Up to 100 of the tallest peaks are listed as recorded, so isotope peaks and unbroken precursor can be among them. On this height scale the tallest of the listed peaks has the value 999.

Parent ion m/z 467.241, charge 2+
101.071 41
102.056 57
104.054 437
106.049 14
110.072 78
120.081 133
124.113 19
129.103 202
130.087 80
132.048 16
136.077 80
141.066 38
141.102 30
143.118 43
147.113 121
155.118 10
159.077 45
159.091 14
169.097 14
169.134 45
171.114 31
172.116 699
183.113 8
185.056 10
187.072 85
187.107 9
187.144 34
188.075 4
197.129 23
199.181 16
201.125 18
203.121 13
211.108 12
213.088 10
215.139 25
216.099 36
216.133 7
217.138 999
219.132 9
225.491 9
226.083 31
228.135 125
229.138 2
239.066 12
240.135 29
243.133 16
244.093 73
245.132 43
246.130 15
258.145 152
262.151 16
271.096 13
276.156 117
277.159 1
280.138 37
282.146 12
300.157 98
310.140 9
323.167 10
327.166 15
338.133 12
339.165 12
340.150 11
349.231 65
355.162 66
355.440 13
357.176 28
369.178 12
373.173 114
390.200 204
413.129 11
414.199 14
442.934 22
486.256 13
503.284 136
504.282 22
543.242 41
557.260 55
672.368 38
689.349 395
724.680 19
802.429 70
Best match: MIGELNEK
Match confidence: near certain, 99%
Next best: none in contention
Modified residues: none
Calculated monoisotopic mass: 932.4637 Da
Intensity explained: 66%
Residues the ladder does not order: G3-E4
Fragment annotation:
102.06  imm. E
104.05  imm. M
129.10  y1-H2O
130.09  y1-NH3
143.12  int. IG-CO
147.11  y1
159.08  int. GE-CO
171.11  int. IG
187.07  int. GE
188.08  int. GE+i
215.14  int. EL-CO
216.10  int. NE-CO
217.14  a2
226.08  int. NE-H2O
228.14  int. LN
229.14  int. LN+i
243.13  int. EL
244.09  int. NE
245.13  b2
258.15  y2-H2O
276.16  y2
277.16  y2+i
282.15  int. IGE-H2O
300.16  int. IGE
339.17  int. ELN-H2O
357.18  int. ELN
373.17  y3-NH3
390.20  y3
414.20  int. GELN
486.26  y4-NH3
503.28  y4
689.35  y6
802.43  y7

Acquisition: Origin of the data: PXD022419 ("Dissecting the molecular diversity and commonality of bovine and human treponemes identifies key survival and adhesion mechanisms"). Conditions of this sample: organism: Treponema sp. T19; material: cell pellet. The peptides result from digestion with trypsin. Instrument = Q Exactive.